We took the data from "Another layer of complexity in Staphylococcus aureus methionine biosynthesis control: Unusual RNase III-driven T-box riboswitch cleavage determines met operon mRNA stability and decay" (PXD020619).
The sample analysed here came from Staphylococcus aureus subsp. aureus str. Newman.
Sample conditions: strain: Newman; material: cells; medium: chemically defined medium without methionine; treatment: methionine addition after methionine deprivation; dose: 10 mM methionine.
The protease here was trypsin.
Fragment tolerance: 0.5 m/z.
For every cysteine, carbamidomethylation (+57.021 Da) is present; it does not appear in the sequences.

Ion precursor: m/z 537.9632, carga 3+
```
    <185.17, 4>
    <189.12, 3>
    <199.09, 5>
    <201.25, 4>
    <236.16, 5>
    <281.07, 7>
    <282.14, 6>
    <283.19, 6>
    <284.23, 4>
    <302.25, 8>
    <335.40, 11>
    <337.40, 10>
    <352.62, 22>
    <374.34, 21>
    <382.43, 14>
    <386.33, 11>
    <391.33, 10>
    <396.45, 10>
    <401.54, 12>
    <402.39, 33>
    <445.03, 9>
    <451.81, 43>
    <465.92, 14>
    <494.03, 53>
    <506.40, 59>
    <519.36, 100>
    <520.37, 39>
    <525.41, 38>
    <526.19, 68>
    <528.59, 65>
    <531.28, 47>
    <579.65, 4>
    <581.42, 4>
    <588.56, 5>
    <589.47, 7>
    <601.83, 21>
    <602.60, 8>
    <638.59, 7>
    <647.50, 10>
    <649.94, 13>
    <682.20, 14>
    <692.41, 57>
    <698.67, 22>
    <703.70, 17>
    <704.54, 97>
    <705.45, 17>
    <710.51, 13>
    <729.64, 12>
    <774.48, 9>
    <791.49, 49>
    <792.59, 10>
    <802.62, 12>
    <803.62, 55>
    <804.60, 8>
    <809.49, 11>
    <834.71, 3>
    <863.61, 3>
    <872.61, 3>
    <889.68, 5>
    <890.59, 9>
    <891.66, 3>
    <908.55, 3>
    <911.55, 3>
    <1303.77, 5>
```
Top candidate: ESGK(+8)ANDVVGEQVK(+8)K(+8) (confidence 99%)
Modified residues: a heavy SILAC label on K4, a heavy SILAC label on K14 and a heavy SILAC label on K15
Monoisotopic mass: 1610.8690 Da
Error: -0.8 ppm
Intensity explained: 39%
Backbone bonds with an ion: 7 of 14
Source protein: Triosephosphate isomerase (tpiA, A6QF83)
Location: 137-151
Protein's organism: Staphylococcus aureus
Neutral mass: 1610.868 Da
Order not shown by the fragments: E1-S2, G3-K4, A5-D7, E11-K14
What each peak is: {"189.12": "a2", "199.09": "b2-18", "396.45": "b8-18(2+)", "402.39": "y7(2+)", "451.81": "y8(2+)", "601.83": "y11(2+)", "647.50": "y5", "692.41": "b7-18", "698.67": "y13(2+)", "704.54": "y6", "705.45": "y6 iso1", "710.51": "b7", "729.64": "b14(2+)", "791.49": "b8-18", "792.59": "b8-18 iso1", "803.62": "y7", "804.60": "y7 iso1", "809.49": "b8", "890.59": "b9-18", "891.66": "b9-18 iso1", "908.55": "b9", "1303.77": "b13-18"}